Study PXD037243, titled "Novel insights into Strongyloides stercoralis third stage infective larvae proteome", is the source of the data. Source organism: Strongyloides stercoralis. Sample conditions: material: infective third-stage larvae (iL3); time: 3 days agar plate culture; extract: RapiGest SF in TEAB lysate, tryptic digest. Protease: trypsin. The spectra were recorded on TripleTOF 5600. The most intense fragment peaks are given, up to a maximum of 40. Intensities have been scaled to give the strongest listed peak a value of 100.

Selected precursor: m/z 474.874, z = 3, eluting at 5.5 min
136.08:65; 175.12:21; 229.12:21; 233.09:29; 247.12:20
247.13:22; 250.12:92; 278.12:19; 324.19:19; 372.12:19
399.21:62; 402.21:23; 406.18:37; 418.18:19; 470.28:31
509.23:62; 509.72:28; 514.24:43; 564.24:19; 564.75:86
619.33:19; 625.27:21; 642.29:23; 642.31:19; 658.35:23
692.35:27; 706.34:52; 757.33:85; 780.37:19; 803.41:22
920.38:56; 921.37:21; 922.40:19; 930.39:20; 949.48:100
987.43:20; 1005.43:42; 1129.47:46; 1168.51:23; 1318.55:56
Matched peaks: y1 +R (175.12); y3 +SH (399.21); y4 +D (514.24); y5 +Q (642.29); y6 +D (757.33); y7 +Y (920.38); y8++ +P (509.23); b2 +NY (278.12); b3 +Q (406.18); y5-NH3 (625.27); y9-H2O++ (564.24); y9-NH3++ (564.75); a2 (250.12); Imm-Y (136.08)
Peptide: NYQPYDQDSHR - 0.99
Modifications: none; Molecular formula: C60H83N19O22; Monoisotopic mass: 1421.5960 Da; Intensity explained: 48%; Bonds covered: 8 of 10